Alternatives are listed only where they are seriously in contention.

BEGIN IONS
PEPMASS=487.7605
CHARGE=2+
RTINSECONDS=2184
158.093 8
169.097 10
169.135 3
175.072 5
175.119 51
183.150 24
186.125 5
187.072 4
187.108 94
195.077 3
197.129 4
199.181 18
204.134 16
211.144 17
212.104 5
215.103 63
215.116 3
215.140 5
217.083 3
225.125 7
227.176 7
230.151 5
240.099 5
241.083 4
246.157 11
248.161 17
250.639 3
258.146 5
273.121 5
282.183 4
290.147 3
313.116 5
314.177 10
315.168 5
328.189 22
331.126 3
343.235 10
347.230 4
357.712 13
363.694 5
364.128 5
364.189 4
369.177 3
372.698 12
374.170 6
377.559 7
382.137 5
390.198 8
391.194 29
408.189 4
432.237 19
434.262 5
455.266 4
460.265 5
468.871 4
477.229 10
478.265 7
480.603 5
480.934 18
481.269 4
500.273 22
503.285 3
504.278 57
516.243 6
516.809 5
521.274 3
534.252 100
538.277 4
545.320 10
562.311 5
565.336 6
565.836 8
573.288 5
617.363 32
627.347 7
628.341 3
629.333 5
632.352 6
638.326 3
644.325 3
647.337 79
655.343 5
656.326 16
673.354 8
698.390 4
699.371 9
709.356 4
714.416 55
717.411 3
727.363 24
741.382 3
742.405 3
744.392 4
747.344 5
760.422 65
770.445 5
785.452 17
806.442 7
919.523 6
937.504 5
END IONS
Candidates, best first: {"DVLLGSGEGK": "99%"}
Modifications: none; Formula: C41H71N11O16; Monoisotopic mass: 973.5080 Da; Precursor error: -1.6 ppm; Cleavages seen: 6 of 9; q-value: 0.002; Neutral mass: 973.506 Da
Fragment annotation:
534.252: y6
187.108: a2
647.337: y7
760.422: y8
215.103: b2
328.189: b3
204.134: y2
477.229: y5
390.198: y4
516.243: y6-H2O
186.125: y2-H2O
315.168: y3-H2O
258.146: int(LGS)
331.126: int(GSGE)
742.405: y8-H2O

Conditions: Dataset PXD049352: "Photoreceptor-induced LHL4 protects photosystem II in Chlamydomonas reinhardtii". Sample origin: Chlamydomonas reinhardtii. Mildly lysed cells crosslinked with DMTMM, thylakoids purified and separated by BN-PAGE; LHL4 bands excised, re-crosslinked, in-gel digested; 180 min LC gradient, Orbitrap Exploris 480, stepped HCD, charge 3-8. Digestion of the proteins employed trypsin. Spectra from Orbitrap Exploris 480.